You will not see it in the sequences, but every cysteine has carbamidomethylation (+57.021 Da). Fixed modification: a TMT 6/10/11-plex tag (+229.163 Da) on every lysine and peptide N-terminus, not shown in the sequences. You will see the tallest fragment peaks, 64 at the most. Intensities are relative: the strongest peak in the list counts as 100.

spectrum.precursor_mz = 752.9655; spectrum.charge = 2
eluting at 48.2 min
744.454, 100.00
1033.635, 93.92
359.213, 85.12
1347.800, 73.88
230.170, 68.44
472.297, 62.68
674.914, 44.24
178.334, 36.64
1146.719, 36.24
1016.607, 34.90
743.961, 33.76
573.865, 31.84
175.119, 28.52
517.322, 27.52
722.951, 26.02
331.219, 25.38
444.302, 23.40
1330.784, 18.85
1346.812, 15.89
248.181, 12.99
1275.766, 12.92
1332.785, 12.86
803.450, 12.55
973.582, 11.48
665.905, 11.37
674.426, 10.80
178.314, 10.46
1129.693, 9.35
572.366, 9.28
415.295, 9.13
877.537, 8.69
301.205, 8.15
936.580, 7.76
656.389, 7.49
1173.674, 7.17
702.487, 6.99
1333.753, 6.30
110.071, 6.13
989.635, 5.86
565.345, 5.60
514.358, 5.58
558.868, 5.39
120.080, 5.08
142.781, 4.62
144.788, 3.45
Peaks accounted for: 175.119 = y1 | 702.487 = y4 | 936.580 = y6 | 1033.635 = y7 | 517.322 = y7++ | 1146.719 = y8 | 573.865 = y8++ | 359.213 = b1 | 472.297 = b2 | 803.450 = b5 | 665.905 = b8++ | 572.366 = y3-NH3 | 1016.607 = y7-NH3 | 1129.693 = y8-NH3 | 565.345 = y8-NH3++ | 331.219 = a1 | 444.302 = a2 | 743.961 = precursor-H2O++ | 744.454 = precursor-NH3++ | 120.080 = immonium F | 230.170 = whole tag
Matches:
#1 ELPSFLGKR [99%]
Calculated monoisotopic mass: 1503.9179 Da
Mass error: -1.0 ppm
Share of listed intensity explained: 66%
Protein match: Protein S100-A4 (S100A4, P26447)
Residues: 41-49
Organism: Homo sapiens
Precursor neutral mass: 1503.916 Da

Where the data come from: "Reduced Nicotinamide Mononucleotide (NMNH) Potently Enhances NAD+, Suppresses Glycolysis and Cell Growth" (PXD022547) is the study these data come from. Species: Homo sapiens. Digestion was done with trypsin. Recorded with HCD fragmentation (instrument: Orbitrap Fusion Lumos).